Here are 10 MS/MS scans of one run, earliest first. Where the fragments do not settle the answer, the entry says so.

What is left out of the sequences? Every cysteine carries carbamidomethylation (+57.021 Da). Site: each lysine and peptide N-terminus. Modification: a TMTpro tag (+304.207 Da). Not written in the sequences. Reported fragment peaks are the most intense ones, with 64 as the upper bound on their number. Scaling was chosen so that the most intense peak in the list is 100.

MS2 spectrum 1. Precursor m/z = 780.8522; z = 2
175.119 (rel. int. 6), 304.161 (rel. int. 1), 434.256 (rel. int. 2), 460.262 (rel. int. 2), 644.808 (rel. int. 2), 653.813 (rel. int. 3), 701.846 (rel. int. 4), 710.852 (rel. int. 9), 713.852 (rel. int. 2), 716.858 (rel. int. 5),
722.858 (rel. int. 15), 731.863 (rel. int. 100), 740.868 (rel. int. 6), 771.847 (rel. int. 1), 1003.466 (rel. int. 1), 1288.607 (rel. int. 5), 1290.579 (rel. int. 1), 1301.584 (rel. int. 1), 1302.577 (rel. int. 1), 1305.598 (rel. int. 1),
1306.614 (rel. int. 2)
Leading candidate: ERGEEAAGS[+79.9663]DR
Probability correct: 0.60
Other possibilities: something unlisted [0.40]
Assigned peaks: 175.119 (y1), 434.256 (b1), 1288.607 (b10-H3PO4), 644.808 (b10-H3PO4(2+)), 731.863 (p-H3PO4(2+)), 771.847 (p-H2O(2+))

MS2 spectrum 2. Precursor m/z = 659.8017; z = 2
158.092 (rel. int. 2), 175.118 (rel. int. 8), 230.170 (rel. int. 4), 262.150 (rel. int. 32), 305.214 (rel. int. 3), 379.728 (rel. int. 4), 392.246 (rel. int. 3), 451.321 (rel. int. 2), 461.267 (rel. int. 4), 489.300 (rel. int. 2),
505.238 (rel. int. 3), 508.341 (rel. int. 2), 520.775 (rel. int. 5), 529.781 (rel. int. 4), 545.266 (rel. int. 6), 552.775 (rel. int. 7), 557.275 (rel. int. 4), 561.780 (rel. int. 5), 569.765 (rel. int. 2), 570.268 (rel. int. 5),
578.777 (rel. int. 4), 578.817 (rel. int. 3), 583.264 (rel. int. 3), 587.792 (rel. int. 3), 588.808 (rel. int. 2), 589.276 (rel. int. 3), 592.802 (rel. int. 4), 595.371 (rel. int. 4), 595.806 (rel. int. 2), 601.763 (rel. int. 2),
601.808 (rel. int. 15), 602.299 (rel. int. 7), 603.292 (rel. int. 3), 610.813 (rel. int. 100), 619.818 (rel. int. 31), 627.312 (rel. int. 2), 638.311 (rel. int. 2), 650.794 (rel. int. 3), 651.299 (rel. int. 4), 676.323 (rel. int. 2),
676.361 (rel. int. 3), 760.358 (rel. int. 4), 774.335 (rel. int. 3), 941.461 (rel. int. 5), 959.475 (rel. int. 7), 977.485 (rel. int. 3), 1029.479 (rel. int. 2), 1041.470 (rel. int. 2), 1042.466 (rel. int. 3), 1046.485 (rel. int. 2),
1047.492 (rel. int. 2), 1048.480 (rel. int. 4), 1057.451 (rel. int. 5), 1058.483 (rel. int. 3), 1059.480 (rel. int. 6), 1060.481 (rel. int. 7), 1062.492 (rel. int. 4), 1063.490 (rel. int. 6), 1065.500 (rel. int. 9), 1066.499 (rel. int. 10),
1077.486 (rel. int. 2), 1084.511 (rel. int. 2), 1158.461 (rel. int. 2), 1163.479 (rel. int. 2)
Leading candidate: SS[+79.9663]TNPADSR
Probability correct: 0.70
Other possibilities: something unlisted [0.30]
Assigned peaks: 175.118 (y1), 262.150 (y2), 545.266 (y5), 760.358 (y7), 392.246 (b1), 774.335 (b4), 1057.451 (b7), 158.092 (y1-NH3), 461.267 (b2-H3PO4), 676.361 (b4-H3PO4), 959.475 (b7-H3PO4), 610.813 (p-H3PO4(2+)), 650.794 (p-H2O(2+)), 305.214 (cleaved tag), 651.299 (p-H2O(2+)+i)

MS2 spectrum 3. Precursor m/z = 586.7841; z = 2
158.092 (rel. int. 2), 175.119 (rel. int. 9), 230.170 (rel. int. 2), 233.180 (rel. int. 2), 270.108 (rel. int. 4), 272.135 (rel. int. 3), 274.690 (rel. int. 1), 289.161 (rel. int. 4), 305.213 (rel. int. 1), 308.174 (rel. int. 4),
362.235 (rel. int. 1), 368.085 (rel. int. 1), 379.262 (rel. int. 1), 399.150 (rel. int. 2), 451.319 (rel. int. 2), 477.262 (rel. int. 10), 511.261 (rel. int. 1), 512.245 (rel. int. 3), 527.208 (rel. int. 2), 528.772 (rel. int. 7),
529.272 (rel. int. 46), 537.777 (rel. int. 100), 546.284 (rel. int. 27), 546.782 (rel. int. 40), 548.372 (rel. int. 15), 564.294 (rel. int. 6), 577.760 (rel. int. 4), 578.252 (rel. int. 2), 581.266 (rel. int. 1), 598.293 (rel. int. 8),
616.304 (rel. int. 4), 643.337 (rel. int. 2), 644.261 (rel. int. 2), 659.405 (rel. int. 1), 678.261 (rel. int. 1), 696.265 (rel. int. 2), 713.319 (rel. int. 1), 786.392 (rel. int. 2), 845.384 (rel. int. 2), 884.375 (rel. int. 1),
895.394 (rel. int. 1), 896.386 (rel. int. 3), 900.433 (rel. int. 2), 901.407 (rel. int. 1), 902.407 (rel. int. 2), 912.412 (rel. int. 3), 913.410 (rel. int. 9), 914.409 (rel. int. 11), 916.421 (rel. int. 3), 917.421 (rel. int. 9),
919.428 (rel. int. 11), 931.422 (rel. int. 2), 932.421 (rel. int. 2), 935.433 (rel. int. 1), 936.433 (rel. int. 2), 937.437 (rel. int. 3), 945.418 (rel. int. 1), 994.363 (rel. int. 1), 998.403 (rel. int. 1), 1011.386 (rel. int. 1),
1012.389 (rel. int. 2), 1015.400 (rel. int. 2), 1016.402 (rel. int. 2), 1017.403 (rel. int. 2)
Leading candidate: no peptide assigned

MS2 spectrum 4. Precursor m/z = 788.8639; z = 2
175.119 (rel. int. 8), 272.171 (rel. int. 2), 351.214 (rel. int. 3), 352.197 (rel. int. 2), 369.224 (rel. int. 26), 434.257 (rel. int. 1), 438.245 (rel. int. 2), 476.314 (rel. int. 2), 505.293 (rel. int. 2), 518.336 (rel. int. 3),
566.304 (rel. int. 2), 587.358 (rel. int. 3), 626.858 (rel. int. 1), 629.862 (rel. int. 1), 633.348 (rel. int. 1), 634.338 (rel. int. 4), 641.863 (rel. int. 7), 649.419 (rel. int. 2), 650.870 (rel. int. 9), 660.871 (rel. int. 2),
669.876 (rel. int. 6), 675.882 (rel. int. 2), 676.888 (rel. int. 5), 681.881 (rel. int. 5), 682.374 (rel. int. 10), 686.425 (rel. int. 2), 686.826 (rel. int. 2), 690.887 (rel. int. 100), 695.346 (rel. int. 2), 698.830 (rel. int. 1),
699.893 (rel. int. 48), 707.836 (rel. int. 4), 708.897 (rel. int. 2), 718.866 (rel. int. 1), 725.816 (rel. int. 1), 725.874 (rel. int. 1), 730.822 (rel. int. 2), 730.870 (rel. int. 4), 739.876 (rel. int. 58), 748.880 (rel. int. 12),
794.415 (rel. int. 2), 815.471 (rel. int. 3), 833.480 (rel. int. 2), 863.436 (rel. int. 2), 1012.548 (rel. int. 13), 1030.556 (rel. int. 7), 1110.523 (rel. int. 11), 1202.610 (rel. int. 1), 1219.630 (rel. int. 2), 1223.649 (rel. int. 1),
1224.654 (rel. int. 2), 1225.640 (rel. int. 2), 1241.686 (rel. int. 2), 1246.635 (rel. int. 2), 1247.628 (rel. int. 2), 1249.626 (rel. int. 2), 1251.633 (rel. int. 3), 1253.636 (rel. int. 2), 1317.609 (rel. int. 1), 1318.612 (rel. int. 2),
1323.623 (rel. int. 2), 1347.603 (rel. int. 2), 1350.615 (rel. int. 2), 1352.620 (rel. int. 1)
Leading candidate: GRS[+79.9663]VEQS[+79.9663]PPR
Probability correct: 0.99
Other possibilities: -
Precursor error: +0.0 ppm
Assigned peaks: 175.119 (y1), 272.171 (y2), 369.224 (y3), 518.336 (b2), 351.214 (y3-H2O), 352.197 (y3-NH3), 438.245 (y4-H3PO4), 566.304 (y5-H3PO4), 695.346 (y6-H3PO4), 794.415 (y7-H3PO4), 587.358 (b3-H3PO4), 686.425 (b4-H3PO4), 815.471 (b5-H3PO4), 1110.523 (b7-H3PO4), 739.876 (p-H3PO4(2+))

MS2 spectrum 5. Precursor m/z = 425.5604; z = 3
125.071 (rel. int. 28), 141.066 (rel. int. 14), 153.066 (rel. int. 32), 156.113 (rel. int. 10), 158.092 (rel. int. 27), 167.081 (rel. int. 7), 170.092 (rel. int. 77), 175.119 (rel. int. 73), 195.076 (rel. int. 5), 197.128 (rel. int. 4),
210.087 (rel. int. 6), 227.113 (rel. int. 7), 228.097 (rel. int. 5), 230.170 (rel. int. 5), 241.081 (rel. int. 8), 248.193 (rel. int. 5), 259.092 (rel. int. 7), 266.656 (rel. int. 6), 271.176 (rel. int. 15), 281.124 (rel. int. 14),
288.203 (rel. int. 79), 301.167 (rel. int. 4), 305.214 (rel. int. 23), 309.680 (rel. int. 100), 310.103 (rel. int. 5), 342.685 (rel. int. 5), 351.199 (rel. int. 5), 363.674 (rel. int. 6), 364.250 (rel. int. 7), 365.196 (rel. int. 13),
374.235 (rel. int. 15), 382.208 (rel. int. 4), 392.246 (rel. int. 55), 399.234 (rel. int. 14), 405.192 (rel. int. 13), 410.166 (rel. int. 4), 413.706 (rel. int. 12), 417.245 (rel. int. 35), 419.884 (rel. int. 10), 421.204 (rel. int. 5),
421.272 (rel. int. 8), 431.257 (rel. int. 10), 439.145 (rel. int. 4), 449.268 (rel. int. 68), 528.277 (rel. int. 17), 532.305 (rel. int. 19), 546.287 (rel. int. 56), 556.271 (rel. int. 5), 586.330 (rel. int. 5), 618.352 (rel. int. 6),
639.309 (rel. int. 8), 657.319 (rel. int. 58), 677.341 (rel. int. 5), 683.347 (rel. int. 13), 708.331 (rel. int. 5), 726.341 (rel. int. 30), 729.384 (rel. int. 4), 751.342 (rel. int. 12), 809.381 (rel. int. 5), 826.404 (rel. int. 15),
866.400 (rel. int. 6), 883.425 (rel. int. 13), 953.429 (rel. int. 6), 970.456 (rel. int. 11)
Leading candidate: no reliable match

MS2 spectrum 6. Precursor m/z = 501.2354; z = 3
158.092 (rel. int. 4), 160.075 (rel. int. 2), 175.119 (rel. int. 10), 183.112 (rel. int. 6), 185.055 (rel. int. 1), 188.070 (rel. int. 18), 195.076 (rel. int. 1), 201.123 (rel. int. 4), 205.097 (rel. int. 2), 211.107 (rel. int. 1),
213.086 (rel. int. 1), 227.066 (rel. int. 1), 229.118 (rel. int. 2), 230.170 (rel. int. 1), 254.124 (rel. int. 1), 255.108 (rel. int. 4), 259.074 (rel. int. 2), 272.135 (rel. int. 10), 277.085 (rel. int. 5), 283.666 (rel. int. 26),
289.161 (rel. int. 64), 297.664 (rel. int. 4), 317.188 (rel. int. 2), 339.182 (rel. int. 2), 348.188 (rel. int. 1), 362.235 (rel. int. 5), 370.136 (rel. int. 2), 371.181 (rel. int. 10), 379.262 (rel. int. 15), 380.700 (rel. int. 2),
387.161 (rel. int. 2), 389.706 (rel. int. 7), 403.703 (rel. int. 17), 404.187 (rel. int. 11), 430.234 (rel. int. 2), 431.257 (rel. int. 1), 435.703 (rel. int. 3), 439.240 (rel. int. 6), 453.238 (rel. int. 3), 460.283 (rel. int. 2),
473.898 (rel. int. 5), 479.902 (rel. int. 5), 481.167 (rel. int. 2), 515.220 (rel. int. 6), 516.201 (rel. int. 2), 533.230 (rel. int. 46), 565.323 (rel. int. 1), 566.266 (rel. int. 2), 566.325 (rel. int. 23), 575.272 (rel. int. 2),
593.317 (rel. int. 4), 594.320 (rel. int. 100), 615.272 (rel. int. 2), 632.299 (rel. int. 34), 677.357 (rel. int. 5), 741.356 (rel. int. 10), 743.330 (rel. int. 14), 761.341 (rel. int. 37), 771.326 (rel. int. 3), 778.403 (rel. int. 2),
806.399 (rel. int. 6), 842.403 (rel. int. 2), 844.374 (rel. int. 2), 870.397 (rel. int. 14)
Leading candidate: no confident match

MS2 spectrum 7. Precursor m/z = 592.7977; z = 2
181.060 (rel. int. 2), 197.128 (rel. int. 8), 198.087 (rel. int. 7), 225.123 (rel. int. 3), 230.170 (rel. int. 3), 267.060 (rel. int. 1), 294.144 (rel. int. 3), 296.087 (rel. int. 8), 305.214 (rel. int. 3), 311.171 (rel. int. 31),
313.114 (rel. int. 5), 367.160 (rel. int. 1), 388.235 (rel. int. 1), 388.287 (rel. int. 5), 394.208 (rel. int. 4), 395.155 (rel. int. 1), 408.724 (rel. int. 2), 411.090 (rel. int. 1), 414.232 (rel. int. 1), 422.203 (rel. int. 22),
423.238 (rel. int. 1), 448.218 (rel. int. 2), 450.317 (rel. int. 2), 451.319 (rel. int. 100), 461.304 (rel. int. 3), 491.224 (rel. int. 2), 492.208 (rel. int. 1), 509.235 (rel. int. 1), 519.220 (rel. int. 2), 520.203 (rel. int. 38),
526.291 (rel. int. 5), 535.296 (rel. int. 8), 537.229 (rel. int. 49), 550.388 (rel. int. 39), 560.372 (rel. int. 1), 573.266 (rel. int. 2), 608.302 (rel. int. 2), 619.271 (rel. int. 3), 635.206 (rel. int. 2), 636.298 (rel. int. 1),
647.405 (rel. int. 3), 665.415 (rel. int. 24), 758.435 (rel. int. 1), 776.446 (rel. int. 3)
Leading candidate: no peptide assigned

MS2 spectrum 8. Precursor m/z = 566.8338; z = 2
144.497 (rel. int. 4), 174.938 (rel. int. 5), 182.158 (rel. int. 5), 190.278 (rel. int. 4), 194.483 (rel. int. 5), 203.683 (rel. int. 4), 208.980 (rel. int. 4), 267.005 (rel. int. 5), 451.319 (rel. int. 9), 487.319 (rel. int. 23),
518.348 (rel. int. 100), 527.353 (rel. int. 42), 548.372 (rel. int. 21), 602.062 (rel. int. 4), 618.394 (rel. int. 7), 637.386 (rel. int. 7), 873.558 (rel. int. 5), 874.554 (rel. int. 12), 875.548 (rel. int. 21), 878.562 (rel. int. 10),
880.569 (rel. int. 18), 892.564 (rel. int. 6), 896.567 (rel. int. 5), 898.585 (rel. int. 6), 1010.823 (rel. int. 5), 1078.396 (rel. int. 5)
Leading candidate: unknown

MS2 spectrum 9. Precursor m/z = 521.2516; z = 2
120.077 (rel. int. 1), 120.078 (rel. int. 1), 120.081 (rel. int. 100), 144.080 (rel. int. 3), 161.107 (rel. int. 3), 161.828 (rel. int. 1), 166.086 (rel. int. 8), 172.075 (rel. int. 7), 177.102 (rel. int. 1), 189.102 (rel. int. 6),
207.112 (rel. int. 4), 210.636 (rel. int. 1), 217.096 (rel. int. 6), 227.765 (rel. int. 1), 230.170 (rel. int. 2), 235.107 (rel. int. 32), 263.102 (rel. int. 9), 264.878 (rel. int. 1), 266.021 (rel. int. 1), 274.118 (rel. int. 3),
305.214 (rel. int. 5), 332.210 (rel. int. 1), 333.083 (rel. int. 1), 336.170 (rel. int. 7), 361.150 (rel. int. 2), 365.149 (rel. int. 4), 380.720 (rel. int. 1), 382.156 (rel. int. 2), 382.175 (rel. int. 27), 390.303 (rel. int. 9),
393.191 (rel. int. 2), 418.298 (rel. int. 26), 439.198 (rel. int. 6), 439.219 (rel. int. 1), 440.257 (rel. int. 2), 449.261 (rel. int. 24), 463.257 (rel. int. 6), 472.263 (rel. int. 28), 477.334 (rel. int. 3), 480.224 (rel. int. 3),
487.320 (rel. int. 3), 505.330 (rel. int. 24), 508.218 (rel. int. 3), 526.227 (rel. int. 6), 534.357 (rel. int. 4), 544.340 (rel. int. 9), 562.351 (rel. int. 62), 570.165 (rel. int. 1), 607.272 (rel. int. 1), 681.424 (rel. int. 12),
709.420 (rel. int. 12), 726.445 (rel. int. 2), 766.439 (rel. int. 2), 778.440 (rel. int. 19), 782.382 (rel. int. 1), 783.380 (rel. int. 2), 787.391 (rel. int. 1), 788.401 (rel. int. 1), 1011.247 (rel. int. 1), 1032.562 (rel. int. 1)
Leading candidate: no reliable match

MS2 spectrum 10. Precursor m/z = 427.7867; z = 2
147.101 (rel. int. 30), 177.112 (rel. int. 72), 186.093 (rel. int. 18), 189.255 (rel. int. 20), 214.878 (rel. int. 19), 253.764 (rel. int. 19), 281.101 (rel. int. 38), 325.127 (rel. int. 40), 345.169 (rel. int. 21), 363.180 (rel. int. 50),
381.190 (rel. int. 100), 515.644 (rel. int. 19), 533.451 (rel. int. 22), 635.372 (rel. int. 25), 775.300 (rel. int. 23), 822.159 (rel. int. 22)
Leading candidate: no peptide assigned

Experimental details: Origin (species): Homo sapiens. The study builds a human iPSC-derived sensory neuron model of paclitaxel-induced axon degeneration and screens kinase inhibitors for neuroprotection, identifying STE20 kinases (MAP4K4, MINK1, TNIK) as targets. This dataset holds the 24 high-pH reversed-phase fractions of one TMTpro 18plex phosphoproteome multiplex, in which the compared conditions are mixed within each run. Conditions of this sample: run type: fraction series; extract: Fe-NTA phosphopeptide enrichment; fraction: 17. Digestion protease: trypsin. These are HCD spectra acquired on Orbitrap Ascend.